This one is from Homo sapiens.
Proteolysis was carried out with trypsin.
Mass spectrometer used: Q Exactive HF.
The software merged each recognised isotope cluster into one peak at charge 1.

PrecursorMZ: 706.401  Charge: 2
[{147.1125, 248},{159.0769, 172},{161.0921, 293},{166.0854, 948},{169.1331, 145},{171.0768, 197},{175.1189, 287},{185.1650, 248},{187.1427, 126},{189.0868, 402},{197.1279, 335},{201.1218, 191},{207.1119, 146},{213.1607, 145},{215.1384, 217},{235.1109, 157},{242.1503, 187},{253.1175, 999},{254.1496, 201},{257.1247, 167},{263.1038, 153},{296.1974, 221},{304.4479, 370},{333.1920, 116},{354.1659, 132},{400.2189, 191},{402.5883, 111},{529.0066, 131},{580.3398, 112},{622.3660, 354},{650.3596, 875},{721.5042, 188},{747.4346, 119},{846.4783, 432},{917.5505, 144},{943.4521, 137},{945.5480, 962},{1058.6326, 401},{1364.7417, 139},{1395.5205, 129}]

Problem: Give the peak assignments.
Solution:
m/z 253.1175: y2
m/z 945.5480: b9
m/z 166.0854: y1
m/z 650.3596: b6
m/z 846.4783: b8
m/z 189.0868: internal TS
m/z 1058.6326: b10
m/z 622.3660: a6
m/z 197.1279: internal PV
m/z 161.0921: internal TS-28
m/z 185.1650: internal VI-28
m/z 296.1974: internal PVV
m/z 215.1384: internal TL
m/z 254.1496: b3-18
m/z 171.0768: internal TS-18
m/z 400.2189: b4
m/z 242.1503: internal LQ
m/z 159.0769: b2
m/z 235.1109: y2-18
m/z 169.1331: internal PV-28
m/z 213.1607: internal VI
m/z 917.5505: a9
m/z 354.1659: y3
m/z 187.1427: internal TL-28
m/z 580.3398: b11^2

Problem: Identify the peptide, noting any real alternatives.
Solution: {"GTLQIHPVVITSF": 0.99}

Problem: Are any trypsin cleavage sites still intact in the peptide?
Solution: None.

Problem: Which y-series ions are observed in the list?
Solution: y1, y2 and y3.